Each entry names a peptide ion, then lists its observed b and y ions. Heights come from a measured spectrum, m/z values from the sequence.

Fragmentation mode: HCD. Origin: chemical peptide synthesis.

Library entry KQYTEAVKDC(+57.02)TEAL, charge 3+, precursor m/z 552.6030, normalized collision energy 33
#1 132.102, 1.00 <y1>
#2 203.139, 0.52 <y2>
#3 820.420, 0.33 <b7>
#4 721.352, 0.17 <b6>
#5 650.314, 0.16 <b5>
#6 257.161, 0.10 <b2>
#7 420.224, 0.09 <b3>
#8 727.335, 0.09 <b12++>
#9 521.272, 0.08 <b4>
#10 612.290, 0.07 <b10++>
#11 532.275, 0.06 <b9++>
#12 662.814, 0.06 <b11++>
#13 762.854, 0.06 <b13++>
#14 593.260, 0.02 <y5>
#15 836.382, 0.02 <y7>
#16 948.515, 0.02 <b8>
#17 1063.542, 0.02 <b9>
#18 361.179, 0.01 <b6++>
#19 700.324, 0.01 <y12++>

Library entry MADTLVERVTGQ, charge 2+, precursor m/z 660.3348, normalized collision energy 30
#1 788.426, 1.00 <y7>
#2 689.358, 0.55 <y6>
#3 147.076, 0.42 <y1>
#4 1117.585, 0.41 <y10>
#5 901.510, 0.39 <y8>
#6 318.112, 0.27 <b3>
#7 203.085, 0.26 <b2>
#8 204.098, 0.24 <y2>
#9 419.159, 0.23 <b4>
#10 1002.558, 0.21 <y9>
#11 560.315, 0.16 <y5>
#12 1116.572, 0.15 <b10>
#13 305.146, 0.13 <y3>
#14 532.244, 0.13 <b5>
#15 1015.524, 0.12 <b9>
#16 1188.622, 0.11 <y11>
#17 916.456, 0.08 <b8>
#18 1173.593, 0.08 <b11>
#19 458.731, 0.04 <b8++>
#20 631.312, 0.04 <b6>
#21 404.214, 0.03 <y4>
#22 508.266, 0.02 <b9++>
#23 558.790, 0.02 <b10++>

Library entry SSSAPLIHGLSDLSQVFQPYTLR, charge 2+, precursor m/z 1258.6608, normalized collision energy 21
#1 649.367, 1.00 <y5>
#2 1092.594, 0.79 <y19++>
#3 793.420, 0.59 <b8>
#4 1723.901, 0.46 <y15>
#5 1165.585, 0.39 <b12>
#6 930.984, 0.38 <y16++>
#7 1351.737, 0.38 <y11>
#8 175.119, 0.37 <y1>
#9 924.494, 0.37 <y7>
#10 1867.955, 0.37 <b18>
#11 1860.960, 0.35 <y16>
#12 656.361, 0.32 <b7>
#13 777.425, 0.31 <y6>
#14 963.526, 0.27 <b10>
#15 1278.669, 0.27 <b13>
#16 1553.796, 0.25 <y13>
#17 1023.562, 0.20 <y8>
#18 1171.629, 0.20 <y21++>
#19 1151.621, 0.15 <y9>
#20 1238.653, 0.14 <y10>
#21 1592.828, 0.14 <b16>
#22 1739.896, 0.14 <b17>
#23 389.251, 0.13 <y3>
#24 1493.759, 0.13 <b15>
#25 288.203, 0.11 <y2>
#26 987.526, 0.11 <y17++>
#27 1128.113, 0.11 <y20++>
#28 1466.764, 0.10 <y12>
#29 850.442, 0.08 <b9>
#30 543.277, 0.07 <b6>
#31 934.481, 0.07 <b18++>

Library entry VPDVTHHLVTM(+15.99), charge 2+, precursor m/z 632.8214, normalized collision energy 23
#1 583.287, 1.00 <y10++>
#2 267.101, 0.67 <y2>
#3 998.542, 0.66 <b9>
#4 166.053, 0.32 <y1>
#5 899.473, 0.27 <b8>
#6 550.298, 0.24 <b10++>
#7 1068.514, 0.17 <y9>
#8 366.169, 0.14 <y3>
#9 854.419, 0.13 <y7>
#10 1099.589, 0.12 <b10>
#11 499.775, 0.11 <b9++>
#12 534.761, 0.11 <y9++>
#13 616.312, 0.10 <y5>
#14 753.371, 0.09 <y6>
#15 1165.567, 0.08 <y10>
#16 197.128, 0.07 <b2>
#17 312.155, 0.07 <b3>
#18 786.389, 0.07 <b7>
#19 411.224, 0.06 <b4>
#20 649.330, 0.06 <b6>
#21 953.487, 0.06 <y8>
#22 450.240, 0.05 <b8++>

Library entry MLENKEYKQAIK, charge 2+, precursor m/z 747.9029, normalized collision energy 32
#1 245.132, 1.00 <b2>
#2 147.113, 0.69 <y1>
#3 879.493, 0.62 <y7>
#4 625.841, 0.46 <y10++>
#5 750.451, 0.46 <y6>
#6 260.197, 0.42 <y2>
#7 331.234, 0.38 <y3>
#8 1250.674, 0.38 <y10>
#9 682.383, 0.35 <y11++>
#10 374.174, 0.31 <b3>
#11 459.293, 0.31 <y4>
#12 561.319, 0.31 <y9++>
#13 1121.631, 0.31 <y9>
#14 745.355, 0.27 <b6>
#15 908.418, 0.27 <b7>
#16 587.388, 0.23 <y5>
#17 618.308, 0.23 <b10++>
#18 1007.588, 0.23 <y8>
#19 1235.609, 0.19 <b10>
#20 488.217, 0.12 <b4>
#21 1036.513, 0.12 <b8>
#22 1348.693, 0.12 <b11>
#23 504.298, 0.08 <y8++>
#24 582.790, 0.08 <b9++>
#25 616.312, 0.08 <b5>
#26 674.850, 0.08 <b11++>
#27 1164.572, 0.08 <b9>

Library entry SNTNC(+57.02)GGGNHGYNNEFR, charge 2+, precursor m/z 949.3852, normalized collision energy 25
#1 899.401, 1.00 <y7>
#2 322.187, 0.67 <y2>
#3 848.848, 0.67 <y15++>
#4 999.370, 0.67 <b10>
#5 679.316, 0.33 <y5>
#6 741.302, 0.33 <y13++>
#7 798.324, 0.33 <y14++>
#8 1036.459, 0.33 <y8>
#9 1321.567, 0.33 <y12>

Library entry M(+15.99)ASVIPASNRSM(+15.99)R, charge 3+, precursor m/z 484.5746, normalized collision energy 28
#1 617.322, 1.00 <y11++>
#2 467.730, 0.71 <y8++>
#3 573.806, 0.35 <y10++>
#4 524.272, 0.30 <y9++>
#5 219.080, 0.28 <b2>
#6 652.841, 0.25 <y12++>
#7 306.112, 0.05 <b3>
#8 175.119, 0.03 <y1>
#9 405.180, 0.02 <b4>
#10 419.203, 0.01 <y7++>

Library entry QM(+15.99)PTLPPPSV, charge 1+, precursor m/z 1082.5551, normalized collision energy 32
#1 496.277, 1.00 <y5>
#2 399.224, 0.36 <y4>
#3 276.101, 0.12 <b2>
#4 302.171, 0.10 <y3>
#5 587.286, 0.04 <b5>
#6 373.154, 0.03 <b3>
#7 474.202, 0.03 <b4>
#8 609.361, 0.02 <y6>
#9 807.461, 0.02 <y8>
#10 684.339, 0.01 <b6>

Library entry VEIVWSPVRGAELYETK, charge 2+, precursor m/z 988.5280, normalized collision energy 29
#1 248.160, 1.00 <y2>
#2 342.202, 0.86 <b3>
#3 229.118, 0.71 <b2>
#4 441.271, 0.57 <b4>
#5 874.473, 0.57 <y15++>
#6 1349.706, 0.57 <y12>
#7 540.266, 0.43 <y4>
#8 1262.674, 0.43 <y11>
#9 1535.785, 0.43 <y13>
#10 1599.853, 0.43 <b14>
#11 147.113, 0.29 <y1>
#12 817.930, 0.29 <y14++>
#13 1436.790, 0.29 <b13>
#14 1728.896, 0.29 <b15>
#15 768.396, 0.14 <y13++>

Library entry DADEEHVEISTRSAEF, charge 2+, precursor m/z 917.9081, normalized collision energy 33
#1 1039.505, 1.00 <y9>
#2 697.242, 0.65 <b6>
#3 1138.574, 0.56 <y10>
#4 797.379, 0.52 <y7>
#5 638.320, 0.42 <y11++>
#6 910.463, 0.40 <y8>
#7 796.311, 0.28 <b7>
#8 302.098, 0.24 <b3>
#9 925.353, 0.24 <b8>
#10 1275.633, 0.21 <y11>
#11 835.369, 0.19 <b15++>
#12 187.071, 0.13 <b2>
#13 431.141, 0.13 <b4>
#14 560.183, 0.11 <b5>
#15 710.347, 0.11 <y6>
#16 860.395, 0.11 <y15++>
#17 767.363, 0.08 <y13++>
#18 824.876, 0.07 <y14++>
#19 1038.438, 0.07 <b9>
#20 770.847, 0.06 <b14++>
#21 166.086, 0.05 <y1>
#22 609.299, 0.05 <y5>
#23 691.813, 0.05 <b12++>
#24 702.841, 0.05 <y12++>
#25 1404.675, 0.05 <y12>
#26 735.329, 0.04 <b13++>
#27 1125.469, 0.02 <b10>

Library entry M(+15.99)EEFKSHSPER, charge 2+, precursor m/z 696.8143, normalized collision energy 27
#1 712.337, 1.00 <y6>
#2 406.128, 0.43 <b3>
#3 277.085, 0.40 <b2>
#4 987.501, 0.34 <y8>
#5 401.214, 0.32 <y3>
#6 488.246, 0.32 <y4>
#7 840.432, 0.28 <y7>
#8 175.119, 0.27 <y1>
#9 558.775, 0.27 <y9++>
#10 992.414, 0.24 <b8>
#11 553.196, 0.23 <b4>
#12 625.305, 0.22 <y5>
#13 494.254, 0.16 <y8++>
#14 1116.543, 0.15 <y9>

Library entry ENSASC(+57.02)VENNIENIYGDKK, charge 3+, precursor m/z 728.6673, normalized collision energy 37
#1 610.320, 1.00 <y5>
#2 966.489, 0.77 <y8>
#3 275.208, 0.66 <y2>
#4 447.256, 0.61 <y4>
#5 244.093, 0.57 <b2>
#6 837.446, 0.50 <y7>
#7 147.113, 0.29 <y1>
#8 723.404, 0.29 <y6>
#9 1307.659, 0.26 <y11>
#10 1079.573, 0.22 <y9>
#11 1193.616, 0.19 <y10>
#12 1436.702, 0.19 <y12>
#13 390.235, 0.15 <y3>
#14 331.125, 0.11 <b3>
#15 768.389, 0.07 <y13++>
#16 1535.770, 0.07 <y13>
#17 718.854, 0.06 <y12++>